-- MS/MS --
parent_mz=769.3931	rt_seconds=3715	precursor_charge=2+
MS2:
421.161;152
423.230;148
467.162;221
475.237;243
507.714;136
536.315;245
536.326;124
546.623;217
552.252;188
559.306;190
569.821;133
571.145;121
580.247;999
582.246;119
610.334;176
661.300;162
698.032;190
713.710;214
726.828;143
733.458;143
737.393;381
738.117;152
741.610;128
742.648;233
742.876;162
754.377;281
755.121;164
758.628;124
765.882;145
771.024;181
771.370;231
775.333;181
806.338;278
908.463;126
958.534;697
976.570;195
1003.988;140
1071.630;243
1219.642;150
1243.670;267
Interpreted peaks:
mz,ion
423.230,y3
467.162,b4
536.315,y4
552.252,a5
580.247,b5
737.393,precursor-CH4SO^2
806.338,b7
958.534,y8
1071.630,y9
1243.670,y11
Candidate peptides:
1. FM[Oxidation]GDLPEPVLFTR	0.99
Modifications: oxidation on M2
Elemental formula: C71H108N16O20S
Backbone bonds with an ion: 6 of 12
Protein match: Unconventional myosin-VIIb (MYO7B, A0AAA9T0J5)
Taxon: Bos taurus
Neutral mass: 1536.772 Da

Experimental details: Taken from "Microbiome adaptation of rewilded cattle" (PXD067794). Sample species: Bos taurus. Recorded for this sample: material: feces; setting: rewilded free-ranging herd, forest and coastal foraging; extract: microbial cell protein, in-gel tryptic digest. Cleaved with trypsin. Tandem mass spectra were obtained on timsTOF Pro.